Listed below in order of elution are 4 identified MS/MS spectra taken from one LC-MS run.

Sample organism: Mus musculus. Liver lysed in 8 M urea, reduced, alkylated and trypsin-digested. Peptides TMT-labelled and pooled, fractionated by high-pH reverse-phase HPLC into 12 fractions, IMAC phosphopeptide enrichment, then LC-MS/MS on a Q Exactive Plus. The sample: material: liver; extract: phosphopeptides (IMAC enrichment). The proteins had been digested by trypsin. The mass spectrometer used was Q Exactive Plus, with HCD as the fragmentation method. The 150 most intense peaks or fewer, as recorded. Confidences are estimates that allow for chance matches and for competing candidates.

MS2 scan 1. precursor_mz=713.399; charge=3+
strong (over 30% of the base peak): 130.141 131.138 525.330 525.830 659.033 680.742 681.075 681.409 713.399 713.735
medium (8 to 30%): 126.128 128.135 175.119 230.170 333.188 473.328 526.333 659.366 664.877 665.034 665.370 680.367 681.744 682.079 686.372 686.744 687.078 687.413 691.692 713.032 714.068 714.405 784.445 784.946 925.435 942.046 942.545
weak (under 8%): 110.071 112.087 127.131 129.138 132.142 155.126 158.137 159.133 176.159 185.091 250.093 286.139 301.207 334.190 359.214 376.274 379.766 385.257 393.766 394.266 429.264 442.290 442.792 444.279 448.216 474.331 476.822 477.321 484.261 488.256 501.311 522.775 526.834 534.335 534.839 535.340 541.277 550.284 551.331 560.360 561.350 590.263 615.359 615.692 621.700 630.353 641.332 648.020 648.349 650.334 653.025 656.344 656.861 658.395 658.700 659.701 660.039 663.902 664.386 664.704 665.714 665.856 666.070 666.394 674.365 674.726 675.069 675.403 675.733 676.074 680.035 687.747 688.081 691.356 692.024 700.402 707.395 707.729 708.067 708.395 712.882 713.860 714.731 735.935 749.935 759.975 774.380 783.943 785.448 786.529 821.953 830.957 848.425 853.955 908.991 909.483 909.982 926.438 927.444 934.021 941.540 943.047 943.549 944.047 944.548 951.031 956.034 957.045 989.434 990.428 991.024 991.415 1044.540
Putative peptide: [TMT6plex]-EEK[TMT6plex]RPTEAVS[Phospho]PK[TMT6plex] [very strong, 99%]
Source protein: Serine and arginine-rich splicing factor 11 (Srsf11, E9Q6E5); Order not fixed by the main ion series: K3-R4, P5-E7
Interpreted peaks: 680.742 = precursor-H3PO4+++; 681.075 = precursor-H3PO4+++ iso1; 681.409 = precursor-H3PO4+++ iso2; 713.399 = precursor+++; 130.141 = tag reporter; 713.735 = precursor+++ iso1; 131.138 = tag reporter; 681.744 = precursor-H3PO4+++ iso3; 126.128 = tag reporter; 128.135 = tag reporter; 784.445 = b(10)-H3PO4++; 473.328 = y(2); 714.068 = precursor+++ iso2; 714.405 = precursor+++ iso3; 230.170 = cleaved tag; 784.946 = b(10)-H3PO4++ iso1; 664.877 = b(7)++; 785.448 = b(10)-H3PO4++ iso2; 474.331 = y(2) iso1; 707.395 = precursor-H2O+++; 501.311 = b(4)++; 707.729 = precursor-H2O+++ iso1; 376.274 = y(1); 129.138 = tag reporter; 708.067 = precursor-H2O+++ iso2; 700.402 = b(8)++; 127.131 = tag reporter; 359.214 = b(1); 488.256 = b(2); 749.935 = b(9)++; 708.395 = precursor-H2O+++ iso3; 112.087 = immonium R-NH3; 132.142 = tag reporter iso1

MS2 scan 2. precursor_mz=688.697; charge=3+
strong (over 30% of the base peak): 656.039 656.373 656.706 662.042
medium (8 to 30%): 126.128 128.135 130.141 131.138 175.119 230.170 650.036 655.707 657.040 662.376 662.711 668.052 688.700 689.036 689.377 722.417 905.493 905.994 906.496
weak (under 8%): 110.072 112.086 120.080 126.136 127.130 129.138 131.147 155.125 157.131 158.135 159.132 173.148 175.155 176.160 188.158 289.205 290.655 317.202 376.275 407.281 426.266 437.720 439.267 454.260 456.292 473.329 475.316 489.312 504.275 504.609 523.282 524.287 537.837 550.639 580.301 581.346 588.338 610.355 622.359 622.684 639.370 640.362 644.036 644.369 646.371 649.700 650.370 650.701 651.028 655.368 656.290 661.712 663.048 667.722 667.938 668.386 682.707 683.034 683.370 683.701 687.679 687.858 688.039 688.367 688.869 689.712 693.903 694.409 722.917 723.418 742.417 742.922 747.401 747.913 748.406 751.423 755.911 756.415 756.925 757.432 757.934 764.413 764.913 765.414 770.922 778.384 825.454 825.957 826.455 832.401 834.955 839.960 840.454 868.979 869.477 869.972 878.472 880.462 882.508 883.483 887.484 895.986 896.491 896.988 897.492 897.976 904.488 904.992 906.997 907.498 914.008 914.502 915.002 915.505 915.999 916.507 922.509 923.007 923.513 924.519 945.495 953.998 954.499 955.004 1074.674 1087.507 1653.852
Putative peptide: [TMT6plex]-SHS[Phospho]GPAGSFNK[TMT6plex]PAIR [very strong, 99%]
Source protein: ERBB receptor feedback inhibitor 1 (Errfi1, Q99JZ7); Order not fixed by the main ion series: P5-G7, F9-N10, P12-I14
Interpreted peaks: 656.039 = precursor-H3PO4+++; 656.373 = precursor-H3PO4+++ iso1; 656.706 = precursor-H3PO4+++ iso2; 126.128 = tag reporter; 128.135 = tag reporter; 131.138 = tag reporter; 130.141 = tag reporter; 230.170 = cleaved tag; 688.700 = precursor+++; 689.036 = precursor+++ iso1; 175.119 = y(1); 722.417 = y(12)++; 657.040 = precursor-H3PO4+++ iso3; 523.282 = b(3)-H3PO4; 722.917 = y(12)++ iso1; 110.072 = immonium H; 317.202 = b(1); 756.925 = y(13)-H3PO4++; 456.292 = y(4); 825.957 = y(14)-H3PO4++ iso1; 896.491 = b(14)-H3PO4++; 897.492 = b(14)-H3PO4++ iso2; 825.454 = y(14)-H3PO4++; 757.432 = y(13)-H3PO4++ iso1; 755.911 = b(11)-H3PO4++; 693.903 = y(11)++; 454.260 = b(2); 756.415 = b(11)-H3PO4++ iso1; 896.988 = b(14)-H3PO4++ iso1; 129.138 = tag reporter; 580.301 = b(4)-H3PO4; 290.655 = b(4)-H3PO4++; 439.267 = y(4)-NH3; 694.409 = y(11)++ iso1; 127.130 = tag reporter; 723.418 = y(12)++ iso2; 839.960 = b(13)-H3PO4++; 826.455 = y(14)-H3PO4++ iso2; 581.346 = y(8)++; 524.287 = b(3)-H3PO4 iso1; 426.266 = a(2); 120.080 = immonium F; 537.837 = y(7)++; 126.136 = tag reporter; 112.086 = immonium R-NH3; 289.205 = a(1); 131.147 = tag reporter; 840.454 = b(13)-H3PO4++ iso1; 407.281 = y(5)++; 757.934 = y(13)-H3PO4++ iso2

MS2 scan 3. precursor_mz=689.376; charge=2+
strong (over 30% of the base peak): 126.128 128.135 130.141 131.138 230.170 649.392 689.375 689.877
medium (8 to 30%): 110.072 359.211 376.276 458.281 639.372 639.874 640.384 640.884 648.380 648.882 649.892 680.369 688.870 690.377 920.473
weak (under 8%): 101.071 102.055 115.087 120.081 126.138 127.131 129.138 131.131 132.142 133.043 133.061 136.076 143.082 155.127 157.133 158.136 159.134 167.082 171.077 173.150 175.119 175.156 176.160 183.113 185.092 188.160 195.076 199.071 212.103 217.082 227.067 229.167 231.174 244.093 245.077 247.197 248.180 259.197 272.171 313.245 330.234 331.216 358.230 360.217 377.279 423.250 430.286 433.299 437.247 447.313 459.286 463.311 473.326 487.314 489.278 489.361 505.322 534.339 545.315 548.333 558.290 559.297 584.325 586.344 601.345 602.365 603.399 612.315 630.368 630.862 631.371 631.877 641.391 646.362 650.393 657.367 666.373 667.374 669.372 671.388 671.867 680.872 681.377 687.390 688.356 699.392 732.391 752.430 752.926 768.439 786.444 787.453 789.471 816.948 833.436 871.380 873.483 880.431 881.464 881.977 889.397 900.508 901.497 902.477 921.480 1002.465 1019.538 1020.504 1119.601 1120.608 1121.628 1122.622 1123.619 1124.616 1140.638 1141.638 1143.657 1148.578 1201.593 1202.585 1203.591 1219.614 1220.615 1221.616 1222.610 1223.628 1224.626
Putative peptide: [TMT6plex]-EVSTY[Phospho]IK[TMT6plex] [very strong, 99%]
Source protein: Elongation factor 1-alpha 1 (Eef1a1, P10126); Order not fixed by the main ion series: none
Interpreted peaks: 689.375 = precursor++; 131.138 = tag reporter; 128.135 = tag reporter; 126.128 = tag reporter; 130.141 = tag reporter; 689.877 = precursor++ iso1; 230.170 = cleaved tag; 376.276 = y(1); 640.384 = precursor-H3PO4++; 359.211 = b(1); 640.884 = precursor-H3PO4++ iso1; 690.377 = precursor++ iso2; 680.369 = precursor-H2O++; 458.281 = b(2); 920.473 = y(5); 680.872 = precursor-H2O++ iso1; 127.131 = tag reporter; 129.138 = tag reporter; 102.055 = immonium E; 231.174 = cleaved tag iso1; 489.361 = y(2); 545.315 = b(3); 1019.538 = y(6); 132.142 = tag reporter iso1; 331.216 = a(1); 641.391 = precursor-H3PO4++ iso2; 377.279 = y(1) iso1; 681.377 = precursor-H2O++ iso2; 1002.465 = b(6); 430.286 = a(2); 833.436 = y(4); 136.076 = immonium Y; 921.480 = y(5) iso1; 360.217 = b(1) iso1; 646.362 = b(4); 732.391 = y(3); 459.286 = b(2) iso1; 889.397 = b(5); 871.380 = b(5)-H2O; 131.131 = tag reporter

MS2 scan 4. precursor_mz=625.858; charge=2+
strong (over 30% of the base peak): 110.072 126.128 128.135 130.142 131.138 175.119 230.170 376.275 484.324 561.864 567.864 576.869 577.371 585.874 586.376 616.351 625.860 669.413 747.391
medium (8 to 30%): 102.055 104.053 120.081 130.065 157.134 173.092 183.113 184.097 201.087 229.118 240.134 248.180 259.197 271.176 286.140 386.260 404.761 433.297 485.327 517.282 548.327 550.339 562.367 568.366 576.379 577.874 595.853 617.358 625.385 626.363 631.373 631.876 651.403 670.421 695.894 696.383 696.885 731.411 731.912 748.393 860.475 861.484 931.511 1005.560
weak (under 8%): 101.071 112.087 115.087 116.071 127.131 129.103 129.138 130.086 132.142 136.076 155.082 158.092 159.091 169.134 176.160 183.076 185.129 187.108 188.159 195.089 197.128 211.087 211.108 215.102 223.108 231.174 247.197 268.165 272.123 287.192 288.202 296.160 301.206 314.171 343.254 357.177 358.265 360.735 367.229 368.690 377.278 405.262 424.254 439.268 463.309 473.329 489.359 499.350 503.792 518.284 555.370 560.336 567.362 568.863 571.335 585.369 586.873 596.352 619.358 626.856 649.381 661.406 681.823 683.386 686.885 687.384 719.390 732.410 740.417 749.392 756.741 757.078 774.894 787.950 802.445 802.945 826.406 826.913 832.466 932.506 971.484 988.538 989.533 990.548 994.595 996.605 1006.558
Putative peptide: [TMT6plex]-GVIST[Phospho]PVIR [strong, 90%]; else [TMT6plex]-GVIS[Phospho]TPVIR [very weak, 10%]
Source protein: Constitutive coactivator of PPAR-gamma-like protein 1 (FAM120A, Q6A0A9); Order not fixed by the main ion series: I3-T5, P6-V7
Interpreted peaks under the best match: 131.138 = tag reporter; 576.869 = precursor-H3PO4++; 128.135 = tag reporter; 230.170 = cleaved tag; 130.142 = tag reporter; 484.324 = y(4); 126.128 = tag reporter; 175.119 = y(1); 669.413 = b(5)-H3PO4; 577.371 = precursor-H3PO4++ iso1; 625.860 = precursor++; 626.363 = precursor++ iso1; 386.260 = b(2); 485.327 = y(4) iso1; 577.874 = precursor-H3PO4++ iso2; 670.421 = b(5)-H3PO4 iso1; 259.197 = a(1); 271.176 = y(2)-NH3; 288.202 = y(2); 567.362 = y(5)-H3PO4; 127.131 = tag reporter; 129.138 = tag reporter; 112.087 = immonium R-NH3; 158.092 = y(1)-NH3; 287.192 = b(1); 231.174 = cleaved tag iso1; 358.265 = a(2); 132.142 = tag reporter iso1